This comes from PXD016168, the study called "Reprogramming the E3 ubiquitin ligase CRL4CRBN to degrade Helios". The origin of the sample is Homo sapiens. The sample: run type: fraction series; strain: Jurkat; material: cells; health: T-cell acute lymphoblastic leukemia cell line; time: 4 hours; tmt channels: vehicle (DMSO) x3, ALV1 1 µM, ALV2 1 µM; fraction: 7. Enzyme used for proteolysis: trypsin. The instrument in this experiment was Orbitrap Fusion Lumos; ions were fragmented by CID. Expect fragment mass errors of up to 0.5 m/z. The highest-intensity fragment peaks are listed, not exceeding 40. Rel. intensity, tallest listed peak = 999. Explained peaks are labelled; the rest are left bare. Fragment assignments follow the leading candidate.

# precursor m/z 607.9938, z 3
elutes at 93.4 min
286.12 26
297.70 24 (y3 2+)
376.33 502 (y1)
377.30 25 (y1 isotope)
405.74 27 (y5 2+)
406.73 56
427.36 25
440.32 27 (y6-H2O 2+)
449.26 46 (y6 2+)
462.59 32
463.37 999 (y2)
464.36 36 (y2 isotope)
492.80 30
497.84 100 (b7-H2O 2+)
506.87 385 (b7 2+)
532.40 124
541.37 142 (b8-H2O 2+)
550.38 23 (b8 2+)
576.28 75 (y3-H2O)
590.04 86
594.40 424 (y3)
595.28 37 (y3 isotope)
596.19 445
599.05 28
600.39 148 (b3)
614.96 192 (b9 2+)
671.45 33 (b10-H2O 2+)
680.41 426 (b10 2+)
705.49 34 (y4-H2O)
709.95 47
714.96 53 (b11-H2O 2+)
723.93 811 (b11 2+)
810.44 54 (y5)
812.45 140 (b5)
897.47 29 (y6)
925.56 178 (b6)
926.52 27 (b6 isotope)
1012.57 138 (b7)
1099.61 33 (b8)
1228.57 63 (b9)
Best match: [+229.1629]-LEQPDLSSEMSK[+229.1629], 0.99
Modified residues: a TMT 6/10/11-plex tag on the N-terminus and a TMT 6/10/11-plex tag on K12
Theoretical neutral mass: 1820.9596 Da
Cleavages seen: 8 of 11
Protein match: General transcription factor 3C polypeptide 2 (GTF3C2, Q8WUA4)
Position in protein: 79-90
Species: Homo sapiens
Measured neutral mass: 1820.960 Da